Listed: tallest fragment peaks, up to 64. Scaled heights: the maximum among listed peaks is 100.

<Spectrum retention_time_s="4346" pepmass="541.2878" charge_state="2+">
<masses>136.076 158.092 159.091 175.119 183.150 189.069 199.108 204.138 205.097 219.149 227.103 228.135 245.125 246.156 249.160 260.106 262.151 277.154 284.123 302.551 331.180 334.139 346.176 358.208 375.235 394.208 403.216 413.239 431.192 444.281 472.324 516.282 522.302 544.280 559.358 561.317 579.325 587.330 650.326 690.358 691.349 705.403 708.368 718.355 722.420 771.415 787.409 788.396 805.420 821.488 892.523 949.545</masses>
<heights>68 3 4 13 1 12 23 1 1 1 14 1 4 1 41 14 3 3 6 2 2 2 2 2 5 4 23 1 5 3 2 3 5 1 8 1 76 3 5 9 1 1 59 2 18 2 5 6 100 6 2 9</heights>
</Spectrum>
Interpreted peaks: imm. Y 136.076 | y(1)-NH3+ 158.092 | y(1)+ 175.119 | internal PE-CO 199.108 | internal GF 205.097 | internal PE 227.103 | y(2)-NH3+ 245.125 | a(2)+ 249.160 | y(2)+ 262.151 | b(2)+ 277.154 | internal PEG 284.123 | internal EGF 334.139 | y(6)-NH3++ 346.176 | y(3)-NH3+ 358.208 | y(3)+ 375.235 | y(7)-H2O++ 394.208 | y(7)++ 403.216 | internal PEGF 431.192 | y(4)+ 522.302 | internal PEGFL 544.280 | y(5)-H2O+ 561.317 | y(5)+ 579.325 | y(6)-H2O+ 690.358 | y(6)+ 708.368 | y(7)-H2O+ 787.409 | y(7)-NH3+ 788.396 | y(7)+ 805.420
Match: YLPEGFLSR [0.99]
Modified residues: none
Formula: C51H76N12O14
Calculated mass: 1080.5604 Da
Mass error: +0.6 ppm
Matched intensity: 82%
Cleavages seen: 7 of 8
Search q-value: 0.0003
Taxon: Cajanus cajan

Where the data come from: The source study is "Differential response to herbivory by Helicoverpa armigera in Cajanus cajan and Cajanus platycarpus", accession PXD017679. The analysed material came from Cajanus cajan. Recorded for this sample: material: leaf. The peptides come from proteins digested with trypsin. Tandem mass spectra were obtained on Q Exactive HF.